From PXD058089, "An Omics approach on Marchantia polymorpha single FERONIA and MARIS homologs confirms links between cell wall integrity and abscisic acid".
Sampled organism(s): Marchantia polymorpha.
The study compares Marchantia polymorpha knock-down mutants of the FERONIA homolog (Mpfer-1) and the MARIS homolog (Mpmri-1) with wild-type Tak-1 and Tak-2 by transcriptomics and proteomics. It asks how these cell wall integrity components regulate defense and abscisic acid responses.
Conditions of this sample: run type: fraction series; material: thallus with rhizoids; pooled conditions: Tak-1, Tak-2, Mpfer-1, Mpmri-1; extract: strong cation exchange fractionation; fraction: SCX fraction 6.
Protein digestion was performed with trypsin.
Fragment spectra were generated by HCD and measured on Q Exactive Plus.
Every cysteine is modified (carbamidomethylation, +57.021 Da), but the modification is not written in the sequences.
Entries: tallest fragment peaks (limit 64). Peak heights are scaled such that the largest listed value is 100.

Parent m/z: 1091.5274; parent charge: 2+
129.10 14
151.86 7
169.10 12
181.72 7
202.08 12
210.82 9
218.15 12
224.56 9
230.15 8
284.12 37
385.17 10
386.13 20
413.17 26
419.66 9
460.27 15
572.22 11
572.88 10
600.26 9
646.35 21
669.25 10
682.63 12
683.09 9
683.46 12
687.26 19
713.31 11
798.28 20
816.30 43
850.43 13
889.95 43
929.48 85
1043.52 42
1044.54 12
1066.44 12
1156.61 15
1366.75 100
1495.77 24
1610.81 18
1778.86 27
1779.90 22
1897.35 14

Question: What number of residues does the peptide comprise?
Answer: It contains 20 residues.

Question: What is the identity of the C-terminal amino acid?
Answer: K (lysine).

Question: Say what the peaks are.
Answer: 218.15 is y2, 460.27 is y4, 646.35 is y5, 929.48 is y7, 1043.52 is y8, 1156.61 is y9, 1366.75 is y11, 1495.77 is y12, 1610.81 is y13, 889.95 is y15^2, 202.08 is b3, 572.22 is b7, 687.26 is b8, 816.30 is b9, 129.10 is y1-H2O, 386.13 is b5-H2O, 669.25 is b8-H2O, 798.28 is b9-H2O, 169.10 is int(PA), 284.12 is int(DPA), 413.17 is int(PADE)

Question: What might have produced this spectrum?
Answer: GGSSDPADEPLLNPWWELAK [0.99]

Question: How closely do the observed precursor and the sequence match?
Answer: By calculation the m/z is 1091.5262, which means an error of +1.1 ppm.

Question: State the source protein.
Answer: Lipoxygenase domain-containing protein (AXG93_312s1140, A0A176W6R5), residues 501 to 520.

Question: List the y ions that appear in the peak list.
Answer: y2, y4, y5, y7, y8, y9, y11, y12, y13 and y15.